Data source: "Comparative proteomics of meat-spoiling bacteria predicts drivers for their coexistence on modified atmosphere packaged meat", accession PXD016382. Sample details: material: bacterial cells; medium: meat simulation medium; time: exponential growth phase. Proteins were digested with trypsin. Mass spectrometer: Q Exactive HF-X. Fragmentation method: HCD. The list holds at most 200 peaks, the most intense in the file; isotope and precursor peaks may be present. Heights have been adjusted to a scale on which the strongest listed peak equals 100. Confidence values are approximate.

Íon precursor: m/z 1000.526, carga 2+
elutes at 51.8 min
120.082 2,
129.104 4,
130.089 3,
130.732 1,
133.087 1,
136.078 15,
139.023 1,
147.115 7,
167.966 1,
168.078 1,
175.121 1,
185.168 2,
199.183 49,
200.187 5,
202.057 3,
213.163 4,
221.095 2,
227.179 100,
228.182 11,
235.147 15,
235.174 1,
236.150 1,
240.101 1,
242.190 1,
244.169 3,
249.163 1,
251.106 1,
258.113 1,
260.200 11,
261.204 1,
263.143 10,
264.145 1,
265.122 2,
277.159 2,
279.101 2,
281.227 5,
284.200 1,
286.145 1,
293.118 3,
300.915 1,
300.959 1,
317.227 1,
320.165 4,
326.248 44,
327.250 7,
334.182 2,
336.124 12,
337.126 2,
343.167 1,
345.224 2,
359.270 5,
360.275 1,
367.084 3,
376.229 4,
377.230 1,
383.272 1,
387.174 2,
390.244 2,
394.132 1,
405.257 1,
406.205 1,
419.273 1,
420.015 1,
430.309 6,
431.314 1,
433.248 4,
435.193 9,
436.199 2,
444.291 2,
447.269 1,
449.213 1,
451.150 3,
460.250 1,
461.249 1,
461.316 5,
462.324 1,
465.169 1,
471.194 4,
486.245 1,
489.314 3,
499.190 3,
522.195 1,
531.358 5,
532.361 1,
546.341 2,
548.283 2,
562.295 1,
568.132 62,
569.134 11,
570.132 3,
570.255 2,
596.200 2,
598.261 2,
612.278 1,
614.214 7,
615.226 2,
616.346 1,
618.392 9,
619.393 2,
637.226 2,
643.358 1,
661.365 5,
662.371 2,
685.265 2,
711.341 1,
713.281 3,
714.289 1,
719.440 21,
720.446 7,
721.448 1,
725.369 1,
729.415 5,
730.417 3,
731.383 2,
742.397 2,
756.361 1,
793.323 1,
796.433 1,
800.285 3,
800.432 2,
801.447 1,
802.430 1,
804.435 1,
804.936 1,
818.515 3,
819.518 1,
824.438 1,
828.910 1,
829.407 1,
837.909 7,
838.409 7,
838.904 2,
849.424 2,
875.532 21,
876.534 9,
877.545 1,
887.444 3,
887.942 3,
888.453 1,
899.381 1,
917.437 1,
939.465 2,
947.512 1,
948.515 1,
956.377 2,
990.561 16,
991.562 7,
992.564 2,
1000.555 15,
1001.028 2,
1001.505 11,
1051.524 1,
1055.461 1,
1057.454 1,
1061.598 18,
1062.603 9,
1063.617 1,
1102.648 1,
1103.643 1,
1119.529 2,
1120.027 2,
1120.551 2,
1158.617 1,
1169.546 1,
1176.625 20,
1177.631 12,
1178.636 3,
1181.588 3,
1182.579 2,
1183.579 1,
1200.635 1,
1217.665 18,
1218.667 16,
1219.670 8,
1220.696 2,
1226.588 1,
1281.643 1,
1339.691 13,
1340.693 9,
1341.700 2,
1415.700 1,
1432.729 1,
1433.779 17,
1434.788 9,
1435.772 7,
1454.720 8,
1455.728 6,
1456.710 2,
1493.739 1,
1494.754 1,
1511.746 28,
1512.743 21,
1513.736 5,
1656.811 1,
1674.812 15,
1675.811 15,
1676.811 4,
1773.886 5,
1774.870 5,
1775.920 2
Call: IIVYGDYDADGVTSTAVLK, 99%
Modified residues: none; Elemental formula: C90H142N20O31; Explained intensity: 68%; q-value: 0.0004; Protein: Single-stranded-DNA-specific exonuclease RecJ (recJ, A0A7Z8CYG0); Residues: 85-103; Observed mass: 1999.037 Da; Residues the ladder does not order: none
Interpreted peaks: 227.179 is b2 | 199.183 is a2 | 326.248 is b3 | 1511.746 is y15 | 1512.743 is y15 13C | 719.440 is y7 | 875.532 is y9 | 1176.625 is y12 | 1061.598 is y11 | 990.561 is y10 | 1674.812 is y16 | 1675.811 is y16 13C | 235.147 is internal VY-CO | 136.078 is Imm-Y | 1339.691 is y13 | 1177.631 is y12 13C | 336.124 is internal YGD | 228.182 is b2 13C | 260.200 is y2 | 263.143 is internal VY | 618.392 is y6 | 1062.603 is y11 13C | 1340.693 is y13 13C | 876.534 is y9 13C | 435.193 is internal VYGD | 1454.720 is y14 | 991.562 is y10 13C | 147.115 is y1 | 837.909 is y16^2 | 327.250 is b3 13C | 720.446 is y7 13C | 838.409 is y16^2 13C | 430.309 is y4 | 1455.728 is y14 13C | 1513.736 is y15 13C2 | 1773.886 is y17 | 359.270 is y3 | 531.358 is y5 | 200.187 is a2 13C | 661.365 is b6 | 461.316 is a4 | 376.229 is internal IVY | 1676.811 is y16 13C2 | 320.165 is internal VYG | 213.163 is internal IV | 129.104 is y1-H2O | 433.248 is internal IVYG | 887.444 is y17^2 | 451.150 is internal GDYD | 489.314 is b4 | 818.515 is y8 | 887.942 is y17^2 13C | 1178.636 is y12 13C2 | 499.190 is internal YGDY | 130.089 is y1-NH3 | 1341.700 is y13 13C2 | 838.904 is y16^2 13C2 | 185.168 is internal IV-CO | 619.393 is y6 13C | 337.126 is internal YGD 13C | 279.101 is internal DY | 939.465 is b8 | 221.095 is internal YG | 436.199 is internal VYGD 13C | 662.371 is b6 13C | 546.341 is b5 | 992.564 is y10 13C2 | 1494.754 is y15-H2O 13C | 431.314 is y4 13C | 828.910 is y16-H2O^2 | 824.438 is b7 | 1493.739 is y15-H2O | 236.150 is internal VY-CO 13C | 877.545 is y9 13C2 | 261.204 is y2 13C | 829.407 is y16-H2O^2 13C | 394.132 is internal DYD | 643.358 is b6-H2O | 360.275 is y3 13C | 532.361 is y5 13C | 251.106 is internal DY-CO | 242.190 is y2-H2O | 819.518 is y8 13C | 264.145 is internal VY 13C | 284.200 is internal AVL | 796.433 is a7 | 462.324 is a4 13C | 343.167 is internal ADGV | 465.169 is internal DYDA | 1158.617 is y12-H2O | 377.230 is internal IVY 13C | 721.448 is y7 13C2 | 1656.811 is y16-H2O